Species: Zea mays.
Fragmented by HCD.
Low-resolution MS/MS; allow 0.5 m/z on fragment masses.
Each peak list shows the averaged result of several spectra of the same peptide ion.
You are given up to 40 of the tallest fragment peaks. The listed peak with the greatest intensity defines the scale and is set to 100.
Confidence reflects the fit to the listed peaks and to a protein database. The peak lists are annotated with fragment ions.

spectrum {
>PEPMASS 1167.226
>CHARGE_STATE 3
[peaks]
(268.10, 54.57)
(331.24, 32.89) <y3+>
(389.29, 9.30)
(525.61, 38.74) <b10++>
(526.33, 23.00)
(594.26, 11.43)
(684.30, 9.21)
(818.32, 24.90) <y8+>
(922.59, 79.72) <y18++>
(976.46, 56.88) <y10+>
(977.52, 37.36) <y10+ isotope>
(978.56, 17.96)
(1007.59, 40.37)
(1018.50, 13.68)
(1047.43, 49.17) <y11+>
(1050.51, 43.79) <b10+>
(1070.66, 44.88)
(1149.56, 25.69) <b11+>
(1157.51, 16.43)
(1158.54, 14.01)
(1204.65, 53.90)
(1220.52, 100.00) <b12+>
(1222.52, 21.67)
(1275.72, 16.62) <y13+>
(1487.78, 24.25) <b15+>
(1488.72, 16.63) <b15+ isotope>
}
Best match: KVEASM[+15.9949]ATTDVAPVAPAPVEDEN[+0.9840]LASAAAEESPSK
Reliability: 90%
Next best: nothing close
Molecular formula: C147H239N37O59S
Monoisotopic mass: 3498.6560 Da
Bond coverage: 10 of 34
Residues whose order the peaks leave open: K1-D10, P13-A15, P16-A17, P18-E22, N23-L24, S26-A27, A28-S32, P33-K35